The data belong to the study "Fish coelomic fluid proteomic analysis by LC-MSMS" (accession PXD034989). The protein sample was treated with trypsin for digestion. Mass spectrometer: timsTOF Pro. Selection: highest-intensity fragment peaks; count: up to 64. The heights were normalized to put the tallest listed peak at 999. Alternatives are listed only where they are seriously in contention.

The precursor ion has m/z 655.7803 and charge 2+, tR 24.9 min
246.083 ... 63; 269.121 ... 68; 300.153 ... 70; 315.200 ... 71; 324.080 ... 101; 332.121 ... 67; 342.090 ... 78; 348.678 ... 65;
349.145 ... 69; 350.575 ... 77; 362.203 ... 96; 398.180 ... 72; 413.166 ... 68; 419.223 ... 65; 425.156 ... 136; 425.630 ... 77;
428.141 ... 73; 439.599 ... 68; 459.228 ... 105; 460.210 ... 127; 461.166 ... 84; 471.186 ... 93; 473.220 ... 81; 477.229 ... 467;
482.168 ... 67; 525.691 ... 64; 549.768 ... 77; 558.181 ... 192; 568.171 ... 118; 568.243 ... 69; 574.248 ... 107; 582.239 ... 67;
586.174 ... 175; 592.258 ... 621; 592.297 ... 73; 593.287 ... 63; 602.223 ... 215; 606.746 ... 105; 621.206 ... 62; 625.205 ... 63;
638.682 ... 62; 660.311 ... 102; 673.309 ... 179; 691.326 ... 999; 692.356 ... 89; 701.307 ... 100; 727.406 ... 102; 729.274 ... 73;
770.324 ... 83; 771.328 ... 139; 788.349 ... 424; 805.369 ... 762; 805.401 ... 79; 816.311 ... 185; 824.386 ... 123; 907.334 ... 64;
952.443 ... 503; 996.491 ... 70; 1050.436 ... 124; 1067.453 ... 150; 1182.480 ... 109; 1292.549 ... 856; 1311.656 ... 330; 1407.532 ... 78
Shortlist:
1. QDDFNVDDNTK	high
Formula: C53H79N15O24
Calculated mass: 1309.5422 Da
Bonds covered: 8 of 10
Protein match: Thyroxine-binding globulin (LOC116065880, A0A8C9YIC8)
Residues: 231-241
Neutral mass: 1309.546 Da
Residues the ladder does not order: N9-K11
Assigned peaks: 362.203 y3 | 477.229 y4 | 592.258 y5 | 691.326 y6 | 805.369 y7 | 952.443 y8 | 1067.453 y9 | 1182.480 y10 | 574.248 y5-H2O | 673.309 y6-H2O | 788.349 y7-NH3 | 1050.436 y9-NH3 | 342.090 b3-NH3 | 602.223 b5-H2O | 816.311 b7-H2O